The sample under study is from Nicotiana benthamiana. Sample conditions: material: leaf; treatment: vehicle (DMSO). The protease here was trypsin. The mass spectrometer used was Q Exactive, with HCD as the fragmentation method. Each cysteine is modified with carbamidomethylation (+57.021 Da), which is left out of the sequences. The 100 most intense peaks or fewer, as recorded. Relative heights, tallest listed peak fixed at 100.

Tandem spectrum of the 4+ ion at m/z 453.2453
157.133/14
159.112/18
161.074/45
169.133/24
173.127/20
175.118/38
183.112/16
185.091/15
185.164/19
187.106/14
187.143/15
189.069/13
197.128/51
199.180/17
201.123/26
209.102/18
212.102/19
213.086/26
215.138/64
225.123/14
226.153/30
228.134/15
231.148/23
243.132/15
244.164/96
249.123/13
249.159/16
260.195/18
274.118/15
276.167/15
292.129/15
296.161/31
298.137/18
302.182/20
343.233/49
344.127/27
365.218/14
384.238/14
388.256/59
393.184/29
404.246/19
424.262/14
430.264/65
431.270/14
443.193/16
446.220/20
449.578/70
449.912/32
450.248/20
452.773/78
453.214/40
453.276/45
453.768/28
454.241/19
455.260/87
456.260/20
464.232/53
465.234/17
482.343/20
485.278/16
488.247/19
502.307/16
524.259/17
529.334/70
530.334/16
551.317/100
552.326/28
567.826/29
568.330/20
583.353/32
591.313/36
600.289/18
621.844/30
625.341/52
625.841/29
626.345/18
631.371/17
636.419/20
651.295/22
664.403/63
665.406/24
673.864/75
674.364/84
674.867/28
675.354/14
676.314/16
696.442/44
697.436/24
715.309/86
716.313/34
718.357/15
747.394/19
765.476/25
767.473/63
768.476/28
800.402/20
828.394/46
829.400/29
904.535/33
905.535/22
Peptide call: GMKFPDMVHALKPNPK (0.99)
Modified residues: none
Precursor mass error: +5.0 ppm
Share of listed intensity explained: 41%
Bond coverage: 12 of 15
Stretches of unproven order: G1-M2, P13-N14, P15-K16
Interpreted peaks: 244.164 [y2]; 455.260 [y4]; 228.134 [y4^2]; 583.353 [y5]; 696.442 [y6]; 767.473 [y7]; 384.238 [y7^2]; 904.535 [y8]; 302.182 [y8^3]; 502.307 [y9^2]; 567.826 [y10^2]; 625.341 [y11^2]; 673.864 [y12^2]; 449.578 [y12^3]; 747.394 [y13^2]; 189.069 [b2]; 464.232 [b4]; 676.314 [b6]; 226.153 [y2-18]; 446.220 [b4-18]; 718.357 [b13-17^2]; 161.074 [a2]; 344.127 [internal PDM]; 443.193 [internal PDMV]; 488.247 [internal KFPD]; 651.295 [internal PDMVHA]; 449.912 [y12^3 iso1]; 450.248 [y12^3 iso2]; 456.260 [y4 iso1]; 465.234 [b4 iso1]; 568.330 [y10^2 iso1]; 625.841 [y11^2 iso1]; 626.345 [y11^2 iso2]; 674.364 [y12^2 iso1]; 674.867 [y12^2 iso2]; 768.476 [y7 iso1]; 905.535 [y8 iso1]